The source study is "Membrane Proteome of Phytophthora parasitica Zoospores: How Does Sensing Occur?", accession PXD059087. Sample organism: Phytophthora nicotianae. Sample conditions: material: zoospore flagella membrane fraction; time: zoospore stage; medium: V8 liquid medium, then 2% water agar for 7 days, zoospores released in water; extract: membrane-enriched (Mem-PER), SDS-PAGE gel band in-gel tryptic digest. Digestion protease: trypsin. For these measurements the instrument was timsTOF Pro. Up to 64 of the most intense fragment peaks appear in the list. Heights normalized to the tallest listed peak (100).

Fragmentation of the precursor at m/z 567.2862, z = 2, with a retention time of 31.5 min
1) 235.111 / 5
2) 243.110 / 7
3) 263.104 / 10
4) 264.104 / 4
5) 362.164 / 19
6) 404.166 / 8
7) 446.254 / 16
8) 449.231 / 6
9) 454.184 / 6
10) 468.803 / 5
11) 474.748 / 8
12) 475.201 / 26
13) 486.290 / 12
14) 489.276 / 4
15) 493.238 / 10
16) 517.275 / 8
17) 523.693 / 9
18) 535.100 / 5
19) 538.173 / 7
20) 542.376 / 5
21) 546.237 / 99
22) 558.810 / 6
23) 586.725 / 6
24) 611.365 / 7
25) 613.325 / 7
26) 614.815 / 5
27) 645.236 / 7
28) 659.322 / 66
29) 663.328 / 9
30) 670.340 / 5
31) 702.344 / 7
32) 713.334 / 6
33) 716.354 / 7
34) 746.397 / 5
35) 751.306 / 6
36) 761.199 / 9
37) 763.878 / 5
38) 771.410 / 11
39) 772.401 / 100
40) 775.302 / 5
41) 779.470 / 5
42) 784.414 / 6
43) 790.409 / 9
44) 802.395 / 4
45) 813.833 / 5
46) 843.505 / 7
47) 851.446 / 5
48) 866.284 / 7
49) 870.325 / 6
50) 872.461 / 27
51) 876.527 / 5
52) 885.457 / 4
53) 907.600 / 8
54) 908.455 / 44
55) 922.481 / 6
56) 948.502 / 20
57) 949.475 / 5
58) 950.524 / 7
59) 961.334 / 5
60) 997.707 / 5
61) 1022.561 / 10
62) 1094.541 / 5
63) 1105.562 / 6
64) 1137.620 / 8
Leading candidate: DFVLLAAD(-h2o)C(cam)K - 0.90
Bond coverage: 6 of 9; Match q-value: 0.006; Observed mass: 1132.558 Da
Assigned peaks: a2 (235.11), b2 (263.10), y3 (404.17), y4 (475.20), y5 (546.24), y6 (659.32), y7 (772.40)